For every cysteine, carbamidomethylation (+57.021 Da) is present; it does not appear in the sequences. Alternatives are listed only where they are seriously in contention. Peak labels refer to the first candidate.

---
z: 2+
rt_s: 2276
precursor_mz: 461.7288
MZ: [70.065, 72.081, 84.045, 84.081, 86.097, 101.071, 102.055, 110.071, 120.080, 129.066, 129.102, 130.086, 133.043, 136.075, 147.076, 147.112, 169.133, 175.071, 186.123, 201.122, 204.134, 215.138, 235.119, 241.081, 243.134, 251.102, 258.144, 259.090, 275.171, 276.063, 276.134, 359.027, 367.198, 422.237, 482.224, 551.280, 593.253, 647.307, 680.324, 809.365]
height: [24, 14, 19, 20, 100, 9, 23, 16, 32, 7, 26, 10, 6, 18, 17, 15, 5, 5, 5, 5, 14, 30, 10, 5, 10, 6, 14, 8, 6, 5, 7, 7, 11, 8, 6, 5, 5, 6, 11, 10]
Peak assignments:
ion	m/z
y1	147.112
y2	275.171
y3	422.237
y4	551.280
y5	680.324
y6	809.365
b2	243.134
y1-H2O	129.102
y1-NH3	130.086
y2-NH3	258.144
a2	215.138
EE-H2O internal	241.081
EE internal	259.090
FQ internal	276.134
Imm-E-H2O	84.045
Imm-K-NH3	84.081
Imm-L/I	86.097
Imm-Q	101.071
Imm-E	102.055
Imm-F	120.080
Call: LEEEFQK, probability 99%
Modifications: none | Formula: C41H63N9O15 | Monoisotopic mass: 921.4444 Da | Precursor error: -1.4 ppm | Backbone bonds with an ion: 6 of 6 | Observed mass: 921.443 Da | Residues the ladder does not order: none

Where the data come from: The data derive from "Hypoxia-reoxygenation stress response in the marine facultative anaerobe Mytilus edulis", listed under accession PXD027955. Species sampled: Mytilus edulis. Sample details: material: digestive gland mitochondria; extract: phosphoprotein enrichment; treatment: normoxic control. Digestion protease: trypsin. Mass spectrometer: Q Exactive.